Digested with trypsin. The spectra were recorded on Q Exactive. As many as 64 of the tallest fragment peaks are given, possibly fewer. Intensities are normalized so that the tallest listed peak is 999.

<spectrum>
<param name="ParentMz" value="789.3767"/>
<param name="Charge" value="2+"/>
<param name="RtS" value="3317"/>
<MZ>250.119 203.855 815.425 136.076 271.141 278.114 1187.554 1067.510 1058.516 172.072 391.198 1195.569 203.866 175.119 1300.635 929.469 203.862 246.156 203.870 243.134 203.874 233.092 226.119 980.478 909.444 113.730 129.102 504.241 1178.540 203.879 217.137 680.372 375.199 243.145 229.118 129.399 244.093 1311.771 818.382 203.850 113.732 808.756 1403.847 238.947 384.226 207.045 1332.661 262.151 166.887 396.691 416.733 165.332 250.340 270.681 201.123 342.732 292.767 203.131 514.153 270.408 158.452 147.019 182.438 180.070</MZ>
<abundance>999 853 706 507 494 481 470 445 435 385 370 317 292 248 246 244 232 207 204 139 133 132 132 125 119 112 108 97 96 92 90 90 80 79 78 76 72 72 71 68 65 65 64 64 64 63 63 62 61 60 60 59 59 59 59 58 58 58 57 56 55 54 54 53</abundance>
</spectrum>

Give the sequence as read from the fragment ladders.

With m/z 789.3767 and charge 2+, the precursor has a neutral mass of 1576.739 Da.

y series, C-terminal residue first, counted from water plus a proton (19.018):
y1 175.119: +156.101 = R
y2 246.156: +71.037 = A
y3 375.199: +129.043 = E
y4 504.241: +129.042 = E
y? 815.425: +311.184 = an unassigned stretch
y? 929.469: +114.044 = N
y? 1058.516: +129.047 = E
y? 1187.554: +129.038 = E
y? 1300.635: +113.081 = L/I
MH+ exceeds the last y ion by 277.11, corresponding to a gap consistent with N + Y

The b-ion series, read from the N-terminus, with a start of 1.007 (one proton):
b2 278.114: +277.107 = a gap consistent with N + Y
b3 391.198: +113.084 = L/I

Putting the steps together: [gap 277.107]LEEN[gap 311.184]EEAR. This is not a full sequence. I and L are not distinguished.

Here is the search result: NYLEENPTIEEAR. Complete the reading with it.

277.107: NY, 277.106 by calculation
311.184: PTI, 311.185 by calculation
Total: 1576.737 Da calculated, 1576.739 Da from the precursor.

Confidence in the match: 99%
Ion assignments:
ion	m/z
y1	175.119
y2	246.156
y3	375.199
y4	504.241
y7	815.425
y8	929.469
y9	1058.516
y10	1187.554
y11	1300.635
b2	278.114
b3	391.198
a2	250.119
internal LE	243.134
internal EN	244.093
immonium Y	136.076